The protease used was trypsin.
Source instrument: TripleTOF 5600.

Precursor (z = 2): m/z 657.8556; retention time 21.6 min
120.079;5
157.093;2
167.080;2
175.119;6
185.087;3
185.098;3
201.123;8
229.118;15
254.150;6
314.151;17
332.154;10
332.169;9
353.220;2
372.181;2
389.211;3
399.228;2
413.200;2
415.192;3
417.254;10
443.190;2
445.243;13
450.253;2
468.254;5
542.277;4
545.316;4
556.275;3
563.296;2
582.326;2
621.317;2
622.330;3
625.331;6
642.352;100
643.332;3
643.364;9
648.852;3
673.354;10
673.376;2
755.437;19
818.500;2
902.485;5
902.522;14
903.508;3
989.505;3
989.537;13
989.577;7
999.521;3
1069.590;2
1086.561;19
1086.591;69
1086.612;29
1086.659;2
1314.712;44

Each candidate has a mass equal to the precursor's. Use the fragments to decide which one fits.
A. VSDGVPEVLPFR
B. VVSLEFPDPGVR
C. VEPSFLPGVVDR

C = VEPSFLPGVVDR. b and y ion matches: 1 for A, 1 for B and 10 for C.

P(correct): 0.99
Peak annotations:
| m/z | ion |
|---|---|
| 120.079 | F immonium |
| 175.119 | y1 |
| 201.123 | a2 |
| 229.118 | b2 |
| 254.150 | int(PGV) |
| 353.220 | int(PGVV) |
| 372.181 | y3-NH3 |
| 389.211 | y3 |
| 413.200 | b4 |
| 445.243 | int(PSFL) |
| 625.331 | y6-NH3 |
| 642.352 | y6 |
| 648.852 | p-H2O 2+ |
| 673.354 | b6 |
| 755.437 | y7 |
| 902.522 | y8 |
| 989.537 | y9 |
| 1086.591 | y10 |